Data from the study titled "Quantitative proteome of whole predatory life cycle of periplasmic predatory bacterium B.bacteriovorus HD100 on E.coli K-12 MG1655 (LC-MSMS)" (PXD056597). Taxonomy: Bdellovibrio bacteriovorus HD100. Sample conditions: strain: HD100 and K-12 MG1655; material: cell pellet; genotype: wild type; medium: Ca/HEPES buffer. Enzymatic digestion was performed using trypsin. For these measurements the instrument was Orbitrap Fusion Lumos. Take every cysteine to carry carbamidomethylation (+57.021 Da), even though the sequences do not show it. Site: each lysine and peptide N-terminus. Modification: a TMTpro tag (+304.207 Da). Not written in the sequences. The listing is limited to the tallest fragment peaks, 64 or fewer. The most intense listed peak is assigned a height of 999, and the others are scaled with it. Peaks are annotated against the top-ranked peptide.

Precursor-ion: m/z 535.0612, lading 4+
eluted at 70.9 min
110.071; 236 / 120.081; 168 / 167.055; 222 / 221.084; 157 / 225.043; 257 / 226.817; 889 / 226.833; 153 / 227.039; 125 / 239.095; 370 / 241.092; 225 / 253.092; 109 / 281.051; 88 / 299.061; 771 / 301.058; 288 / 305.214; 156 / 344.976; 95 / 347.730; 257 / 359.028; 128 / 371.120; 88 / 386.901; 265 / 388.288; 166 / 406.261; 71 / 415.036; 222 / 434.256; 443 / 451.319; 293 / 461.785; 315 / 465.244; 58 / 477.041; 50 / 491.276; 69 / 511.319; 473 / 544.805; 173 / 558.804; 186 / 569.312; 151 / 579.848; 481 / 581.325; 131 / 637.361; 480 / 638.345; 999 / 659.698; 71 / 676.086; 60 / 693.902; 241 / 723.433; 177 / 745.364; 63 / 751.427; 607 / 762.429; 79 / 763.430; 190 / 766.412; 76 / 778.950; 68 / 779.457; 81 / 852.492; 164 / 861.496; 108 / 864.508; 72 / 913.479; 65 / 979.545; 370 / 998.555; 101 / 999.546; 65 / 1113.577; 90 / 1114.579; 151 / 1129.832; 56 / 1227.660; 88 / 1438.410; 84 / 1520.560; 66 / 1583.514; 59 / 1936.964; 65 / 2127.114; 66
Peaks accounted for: 110.071 = Imm-H, 120.081 = Imm-F, 253.092 = int. DH, 305.214 = intact tag, 347.730 = y3(2+), 386.901 = y7(3+), 406.261 = a1, 434.256 = b1, 451.319 = y1, 461.785 = y5(2+), 465.244 = int. LDHV, 511.319 = y6(2+), 558.804 = b7(2+), 579.848 = y7(2+), 581.325 = b2, 637.361 = y8(2+), 638.345 = b3, 693.902 = y9(2+), 723.433 = a4, 751.427 = b4, 778.950 = y11(2+), 779.457 = y11(2+) iso1, 852.492 = y12(2+), 864.508 = b5, 979.545 = b6
Suggested sequence: EFGLLDHVVESRK
Posterior probability: 50%
Lower-ranked matches: EFGLIDHVVESRK - 50%
Measured neutral mass: 2136.216 Da